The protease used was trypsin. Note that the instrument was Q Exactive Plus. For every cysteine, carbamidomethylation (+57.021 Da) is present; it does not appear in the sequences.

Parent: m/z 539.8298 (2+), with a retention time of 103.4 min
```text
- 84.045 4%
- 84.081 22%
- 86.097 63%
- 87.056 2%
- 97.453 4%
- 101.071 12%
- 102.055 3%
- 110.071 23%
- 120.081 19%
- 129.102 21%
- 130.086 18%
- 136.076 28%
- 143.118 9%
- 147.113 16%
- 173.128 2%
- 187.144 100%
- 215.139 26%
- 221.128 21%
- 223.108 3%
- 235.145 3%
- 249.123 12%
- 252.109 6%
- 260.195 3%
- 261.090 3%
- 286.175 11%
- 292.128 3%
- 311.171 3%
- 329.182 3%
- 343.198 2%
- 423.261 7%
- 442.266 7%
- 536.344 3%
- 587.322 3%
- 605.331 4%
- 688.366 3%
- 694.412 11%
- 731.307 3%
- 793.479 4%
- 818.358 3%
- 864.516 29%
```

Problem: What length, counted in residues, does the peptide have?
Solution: The peptide has 10 residues.

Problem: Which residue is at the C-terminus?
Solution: K (lysine).

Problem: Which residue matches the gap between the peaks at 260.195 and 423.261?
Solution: The gap is 163.066, which matches tyrosine (Y), residue mass 163.063.

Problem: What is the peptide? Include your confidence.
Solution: TIAVSALYIK
Reliability: firm
Competing matches: none

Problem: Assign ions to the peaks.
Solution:
- immonium K-NH3, 84.08
- immonium L/I, 86.10
- y1-H2O, 129.10
- y1-NH3, 130.09
- immonium Y, 136.08
- y1, 147.11
- a2, 187.14
- b2, 215.14
- y2, 260.20
- b3, 286.18
- int AVSA, 329.18
- y3, 423.26
- y4, 536.34
- y6, 694.41
- y7, 793.48
- y8, 864.52